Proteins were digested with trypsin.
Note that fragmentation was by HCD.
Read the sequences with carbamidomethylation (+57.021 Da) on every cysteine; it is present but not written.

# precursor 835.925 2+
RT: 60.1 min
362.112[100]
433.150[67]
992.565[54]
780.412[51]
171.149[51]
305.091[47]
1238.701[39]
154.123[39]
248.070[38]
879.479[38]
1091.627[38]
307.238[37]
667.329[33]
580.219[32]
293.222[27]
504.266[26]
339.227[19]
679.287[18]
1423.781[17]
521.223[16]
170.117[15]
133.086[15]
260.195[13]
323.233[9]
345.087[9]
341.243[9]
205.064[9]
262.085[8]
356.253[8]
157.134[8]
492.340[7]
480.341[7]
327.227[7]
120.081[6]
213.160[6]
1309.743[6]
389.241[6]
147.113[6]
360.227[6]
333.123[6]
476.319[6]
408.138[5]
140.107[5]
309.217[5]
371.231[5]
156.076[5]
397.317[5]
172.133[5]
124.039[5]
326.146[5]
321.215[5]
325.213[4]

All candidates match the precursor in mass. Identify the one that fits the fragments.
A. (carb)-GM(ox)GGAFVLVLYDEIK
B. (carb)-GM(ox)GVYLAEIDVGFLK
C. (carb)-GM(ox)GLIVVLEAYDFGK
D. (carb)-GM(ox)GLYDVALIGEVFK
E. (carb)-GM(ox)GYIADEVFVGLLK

A, namely (carb)-GM(ox)GGAFVLVLYDEIK. Matches (b and y ions) = 18 for A, 5 for B, 4 for C, 4 for D and 5 for E.

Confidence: highly likely, 90%
Annotation:
m/z 362.112: b4
m/z 433.150: b5
m/z 992.565: y8
m/z 780.412: y6
m/z 305.091: b3
m/z 1238.701: y10
m/z 248.070: b2
m/z 879.479: y7
m/z 1091.627: y9
m/z 667.329: y5
m/z 580.219: b6
m/z 504.266: y4
m/z 679.287: b7
m/z 1423.781: y13
m/z 521.223: int(LYDE)
m/z 260.195: y2
m/z 205.064: int(M(ox)G)
m/z 262.085: int(M(ox)GG)
m/z 120.081: imm F
m/z 213.160: int(VL)
m/z 1309.743: y11
m/z 389.241: y3
m/z 147.113: y1
m/z 360.227: int(FVL)
m/z 333.123: int(M(ox)GGA)
m/z 408.138: int(YDE)
m/z 371.231: y3-H2O